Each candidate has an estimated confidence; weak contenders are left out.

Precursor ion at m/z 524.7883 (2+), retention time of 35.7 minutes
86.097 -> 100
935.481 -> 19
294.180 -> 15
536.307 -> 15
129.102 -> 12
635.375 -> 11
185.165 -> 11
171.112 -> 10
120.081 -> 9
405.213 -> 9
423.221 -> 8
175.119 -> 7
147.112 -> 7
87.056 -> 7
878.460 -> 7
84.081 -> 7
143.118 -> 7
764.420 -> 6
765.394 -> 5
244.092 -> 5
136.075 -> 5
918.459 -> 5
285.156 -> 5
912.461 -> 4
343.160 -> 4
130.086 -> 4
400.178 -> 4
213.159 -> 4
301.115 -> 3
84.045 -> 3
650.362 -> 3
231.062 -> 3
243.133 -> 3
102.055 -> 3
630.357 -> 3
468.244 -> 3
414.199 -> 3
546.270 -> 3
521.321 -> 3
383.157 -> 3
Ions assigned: immonium E-H2O = 84.045, immonium K-NH3 = 84.081, immonium L/I = 86.097, immonium N = 87.056, immonium E = 102.055, immonium F = 120.081, y1-H2O = 129.102, y1-NH3 = 130.086, a2 = 143.118, y1 = 147.112, b2 = 171.112, VI-CO internal = 185.165, VI internal = 213.159, IE internal = 243.133, NE internal = 244.092, b3 = 285.156, y2 = 294.180, GNE internal = 301.115, NEV internal = 343.160, y3-H2O = 405.213, b4 = 414.199, y3 = 423.221, y8++ = 468.244, y4 = 536.307, y5 = 635.375, y6 = 764.420, y7 = 878.460, y8-NH3 = 918.459, y8 = 935.481
Sequence: LGNEVIEFK
Chance of being right: 99%
Not ruled out: n/a
Mods: none
Bond coverage: 8 of 8
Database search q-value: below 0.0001
Precursor neutral mass: 1047.562 Da

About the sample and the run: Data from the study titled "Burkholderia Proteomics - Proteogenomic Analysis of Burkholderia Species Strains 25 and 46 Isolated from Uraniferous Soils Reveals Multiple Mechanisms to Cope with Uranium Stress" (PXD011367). The sample was obtained from Burkholderia sp. H5.7(2011). Experimental condition: strain: SRS-46; genome: SAMN08567954; material: cells; treatment: uranyl nitrate; dose: 1000 µM uranium; time: 1 day; medium: 4 M medium with 0.04% yeast extract. The proteins underwent trypsin digestion. Instrument = Q Exactive.